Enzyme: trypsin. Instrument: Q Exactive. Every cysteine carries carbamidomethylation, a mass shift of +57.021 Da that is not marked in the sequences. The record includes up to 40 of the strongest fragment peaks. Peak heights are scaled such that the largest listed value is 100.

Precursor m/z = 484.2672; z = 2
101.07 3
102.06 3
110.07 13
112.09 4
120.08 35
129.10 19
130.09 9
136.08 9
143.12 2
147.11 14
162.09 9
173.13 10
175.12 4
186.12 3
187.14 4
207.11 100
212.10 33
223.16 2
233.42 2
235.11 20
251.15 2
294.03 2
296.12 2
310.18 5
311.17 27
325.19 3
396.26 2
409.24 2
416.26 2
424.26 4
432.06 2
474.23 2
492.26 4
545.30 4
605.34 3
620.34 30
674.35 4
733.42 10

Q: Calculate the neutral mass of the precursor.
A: A neutral mass of 966.520 Da follows from (m/z − 1.00728) × 2.

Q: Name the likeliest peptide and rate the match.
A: SFLPNVYK
Probability: 0.98

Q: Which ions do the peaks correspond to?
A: 147.11 [y1], 310.18 [y2], 409.24 [y3], 620.34 [y5], 733.42 [y6], 235.11 [b2], 129.10 [y1-H2O], 130.09 [y1-NH3], 207.11 [a2], 212.10 [int PN], 311.17 [int PNV], 325.19 [int LPN], 424.26 [int LPNV], 474.23 [int PNVY], 120.08 [F immonium], 136.08 [Y immonium]

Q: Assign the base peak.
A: At m/z 207.11: a2, corresponding to the first 2 residues (SF), charge 1+, minus CO.